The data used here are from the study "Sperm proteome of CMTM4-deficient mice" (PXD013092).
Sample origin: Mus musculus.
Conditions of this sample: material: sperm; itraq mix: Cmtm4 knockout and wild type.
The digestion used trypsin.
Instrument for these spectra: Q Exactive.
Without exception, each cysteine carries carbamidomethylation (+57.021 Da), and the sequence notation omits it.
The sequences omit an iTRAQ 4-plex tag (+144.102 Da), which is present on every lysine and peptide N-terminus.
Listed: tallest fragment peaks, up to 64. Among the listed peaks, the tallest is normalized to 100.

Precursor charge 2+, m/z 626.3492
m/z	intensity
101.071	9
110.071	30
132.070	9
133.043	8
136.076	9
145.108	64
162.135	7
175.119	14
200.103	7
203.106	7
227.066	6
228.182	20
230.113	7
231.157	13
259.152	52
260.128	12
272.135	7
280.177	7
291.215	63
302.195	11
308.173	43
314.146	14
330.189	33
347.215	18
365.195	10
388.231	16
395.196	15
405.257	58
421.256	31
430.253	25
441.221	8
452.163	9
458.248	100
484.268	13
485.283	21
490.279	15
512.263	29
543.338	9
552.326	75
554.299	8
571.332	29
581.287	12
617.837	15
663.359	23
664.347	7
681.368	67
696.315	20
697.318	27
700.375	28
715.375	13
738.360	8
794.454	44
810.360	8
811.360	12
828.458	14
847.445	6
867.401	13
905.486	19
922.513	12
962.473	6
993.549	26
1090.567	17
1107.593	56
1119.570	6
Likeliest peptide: NAQIEFNK - very high
Modifications: only the fixed ones; Formula: C50[13C]6H90N14[15N]2O16; Bonds covered: 7 of 7; Organism: Mus musculus
Ion assignments: 291.22 (y1), 405.26 (y2), 552.33 (y3), 681.37 (y4), 794.45 (y5), 922.51 (y6), 993.55 (y7), 259.15 (b1), 330.19 (b2), 458.25 (b3), 571.33 (b4), 700.38 (b5), 847.45 (b6), 388.23 (y2-NH3), 663.36 (y4-H2O), 664.35 (y4-NH3), 905.49 (y6-NH3), 441.22 (b3-NH3), 231.16 (a1), 302.20 (a2), 430.25 (a3), 543.34 (a4), 617.84 (p-NH3++), 200.10 (int AQ), 101.07 (Q immonium), 145.11 (cleaved tag)